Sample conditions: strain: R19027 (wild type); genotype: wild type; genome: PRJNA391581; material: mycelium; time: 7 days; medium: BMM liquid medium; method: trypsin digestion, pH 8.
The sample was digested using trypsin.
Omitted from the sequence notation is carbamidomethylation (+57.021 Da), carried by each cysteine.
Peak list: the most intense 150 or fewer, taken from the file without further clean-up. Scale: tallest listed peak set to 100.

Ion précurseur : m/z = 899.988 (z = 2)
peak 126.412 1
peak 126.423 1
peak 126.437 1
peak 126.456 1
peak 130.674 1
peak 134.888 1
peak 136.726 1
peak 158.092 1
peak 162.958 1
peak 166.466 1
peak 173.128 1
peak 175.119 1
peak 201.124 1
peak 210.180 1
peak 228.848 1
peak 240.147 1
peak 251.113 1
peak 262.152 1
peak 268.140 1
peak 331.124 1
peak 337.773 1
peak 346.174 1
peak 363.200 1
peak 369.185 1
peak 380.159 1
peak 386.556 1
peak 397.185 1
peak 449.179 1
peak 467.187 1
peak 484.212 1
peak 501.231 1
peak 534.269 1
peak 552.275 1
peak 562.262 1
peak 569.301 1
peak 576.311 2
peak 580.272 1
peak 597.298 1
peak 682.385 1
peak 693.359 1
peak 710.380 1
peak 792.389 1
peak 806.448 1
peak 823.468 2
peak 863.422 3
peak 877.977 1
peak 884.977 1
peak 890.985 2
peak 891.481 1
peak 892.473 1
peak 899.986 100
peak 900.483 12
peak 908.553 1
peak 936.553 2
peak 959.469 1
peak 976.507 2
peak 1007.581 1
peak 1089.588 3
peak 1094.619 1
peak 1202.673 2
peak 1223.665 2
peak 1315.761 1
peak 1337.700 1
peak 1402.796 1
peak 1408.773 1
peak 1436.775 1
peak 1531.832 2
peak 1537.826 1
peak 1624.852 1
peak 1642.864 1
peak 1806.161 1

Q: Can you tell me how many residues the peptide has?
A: It contains 16 residues.

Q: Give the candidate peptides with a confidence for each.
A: [Gln->pyro-Glu]-QRESIILIASENVTSR
Assignment confidence: very high

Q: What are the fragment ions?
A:
158.09  y1-NH3
173.13  int. SI-CO
175.12  y1
201.12  int. SI
240.15  a2
251.11  b2-NH3
262.15  y2
268.14  b2
331.12  int. SEN
346.17  y3-NH3
363.20  y3
369.19  a3
380.16  b3-NH3
397.19  b3
467.19  b4-NH3
484.21  b4
569.30  a5
576.31  y5
580.27  b5-NH3
597.30  b5
682.39  a6
693.36  b6-NH3
710.38  b6
792.39  y7
806.45  b7-NH3
823.47  b7
863.42  y8
890.99  p-H2O++
891.48  p-H2O++ iso1
899.99  p++
900.48  p++ iso1
908.55  a8
936.55  b8
959.47  y9-NH3
976.51  y9
1007.58  b9
1089.59  y10
1094.62  b10
1202.67  y11
1223.67  b11
1315.76  y12
1337.70  b12
1402.80  y13
1408.77  a13
1436.78  b13
1531.83  y14
1537.83  b14
1624.85  b15

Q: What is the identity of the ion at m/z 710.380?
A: Peak m/z 710.380 -> b6: the first 6 residues (QRESII), charge 1+.

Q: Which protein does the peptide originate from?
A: Serine hydroxymethyltransferase (SMACR_03713, A0A8S9A4H1), residues 116 to 131.